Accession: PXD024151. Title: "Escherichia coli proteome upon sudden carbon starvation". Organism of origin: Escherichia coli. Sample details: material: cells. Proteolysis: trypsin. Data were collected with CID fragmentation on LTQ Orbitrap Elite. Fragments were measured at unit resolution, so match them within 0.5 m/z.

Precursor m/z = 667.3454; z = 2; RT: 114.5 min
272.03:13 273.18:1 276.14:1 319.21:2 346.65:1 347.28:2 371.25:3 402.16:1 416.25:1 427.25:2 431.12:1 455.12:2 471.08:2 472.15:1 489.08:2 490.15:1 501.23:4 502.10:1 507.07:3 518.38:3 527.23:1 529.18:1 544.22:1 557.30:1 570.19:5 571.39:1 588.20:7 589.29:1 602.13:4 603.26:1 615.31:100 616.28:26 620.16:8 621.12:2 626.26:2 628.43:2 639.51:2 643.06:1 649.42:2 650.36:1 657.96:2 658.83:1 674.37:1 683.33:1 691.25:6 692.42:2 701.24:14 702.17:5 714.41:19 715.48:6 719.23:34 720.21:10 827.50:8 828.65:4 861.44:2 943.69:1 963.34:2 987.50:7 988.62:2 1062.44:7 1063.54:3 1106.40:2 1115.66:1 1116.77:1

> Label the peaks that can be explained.
272.03,y(2)
347.28,b(4)
371.25,y(3)
501.23,y(4)-NH3
502.10,y(4)-NH3 isotope
507.07,b(5)
518.38,y(4)
602.13,b(6)-H2O
603.26,b(6)-H2O isotope
615.31,y(5)
616.28,y(5) isotope
620.16,b(6)
621.12,b(6) isotope
691.25,a(7)
701.24,b(7)-H2O
702.17,b(7)-H2O isotope
714.41,y(6)
715.48,y(6) isotope
719.23,b(7)
720.21,b(7) isotope
827.50,y(7)
828.65,y(7) isotope
987.50,y(8)
988.62,y(8) isotope
1062.44,b(10)
1063.54,b(10) isotope

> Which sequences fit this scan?
MSGAC(cam)LVPFVPR
Confidence: 0.99

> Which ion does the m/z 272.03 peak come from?
Peak at m/z 272.03, assigned y(2): the last 2 residues (PR), charge 1+.

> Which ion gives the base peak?
m/z 615.31: y(5), the last 5 residues (PFVPR), charge 1+.